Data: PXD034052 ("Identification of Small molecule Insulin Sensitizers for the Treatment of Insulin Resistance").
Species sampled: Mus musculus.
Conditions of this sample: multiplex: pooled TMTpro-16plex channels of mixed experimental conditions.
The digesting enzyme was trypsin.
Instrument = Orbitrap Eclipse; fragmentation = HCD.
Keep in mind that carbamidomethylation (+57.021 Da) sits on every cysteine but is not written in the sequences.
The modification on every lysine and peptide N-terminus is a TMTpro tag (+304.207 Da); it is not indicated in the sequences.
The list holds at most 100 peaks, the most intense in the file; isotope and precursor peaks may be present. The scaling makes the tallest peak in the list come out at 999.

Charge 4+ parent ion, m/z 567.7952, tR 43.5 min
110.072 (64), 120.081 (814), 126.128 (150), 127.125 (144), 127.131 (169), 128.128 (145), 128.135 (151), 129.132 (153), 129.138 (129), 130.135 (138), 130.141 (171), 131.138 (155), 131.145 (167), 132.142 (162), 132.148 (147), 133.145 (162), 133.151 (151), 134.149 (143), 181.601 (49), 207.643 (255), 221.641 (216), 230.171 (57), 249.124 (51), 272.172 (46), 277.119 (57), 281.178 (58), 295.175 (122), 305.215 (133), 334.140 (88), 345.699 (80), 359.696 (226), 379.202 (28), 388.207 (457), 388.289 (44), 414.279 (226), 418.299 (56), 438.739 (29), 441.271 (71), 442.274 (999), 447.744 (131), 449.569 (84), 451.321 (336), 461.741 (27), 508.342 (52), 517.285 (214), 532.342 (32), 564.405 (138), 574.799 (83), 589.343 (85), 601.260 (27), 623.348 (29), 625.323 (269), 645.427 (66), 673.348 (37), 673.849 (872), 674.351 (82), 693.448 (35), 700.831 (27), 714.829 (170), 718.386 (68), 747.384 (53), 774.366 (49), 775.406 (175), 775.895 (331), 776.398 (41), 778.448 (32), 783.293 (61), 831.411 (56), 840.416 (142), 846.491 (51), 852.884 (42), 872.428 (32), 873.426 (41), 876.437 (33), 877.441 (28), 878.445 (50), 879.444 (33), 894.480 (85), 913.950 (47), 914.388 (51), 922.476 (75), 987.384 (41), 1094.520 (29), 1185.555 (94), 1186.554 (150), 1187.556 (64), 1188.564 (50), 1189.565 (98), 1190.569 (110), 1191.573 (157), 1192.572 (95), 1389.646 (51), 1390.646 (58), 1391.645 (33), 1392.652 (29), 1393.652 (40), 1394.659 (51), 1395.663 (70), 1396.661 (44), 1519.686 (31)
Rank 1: HFEGFPTDGNFELK plus a sodium ion in place of a proton (+21.982 Da), site not determined
Certainty: 90%
From protein: Prostaglandin reductase 1 (Ptgr1, Q91YR9) | Precursor neutral mass: 2267.152 Da
Peaks accounted for:
442.27: b_1
673.85: y_9++
120.08: immonium F
388.21: b_4++
451.32: y_1
775.90: y_11++
625.32: y_8++
359.70: b_3++
414.28: a_1
221.64: b_1++
775.41: b_4
130.14: reporter ion
714.83: b_10++
127.13: reporter ion
131.15: reporter ion
132.14: reporter ion
133.15: reporter ion
131.14: reporter ion
129.13: reporter ion
128.14: reporter ion
133.15: reporter ion
126.13: reporter ion
132.15: reporter ion
128.13: reporter ion
127.13: reporter ion
134.15: reporter ion
840.42: y_12++
130.14: reporter ion
564.41: y_2
305.22: tag ion
129.14: reporter ion
295.18: b_2++
334.14: FEG internal
894.48: a_5
589.34: b_2
574.80: y_7++
674.35: y_9++ isotope
922.48: b_5
718.39: b_3
110.07: immonium H
277.12: FE internal
831.41: y_12-H2O++
747.38: y_10++
249.12: FE-CO internal
913.95: y_13++
852.88: b_12++
776.40: y_11++ isotope
693.45: y_3
379.20: b_4-H2O++
461.74: b_5++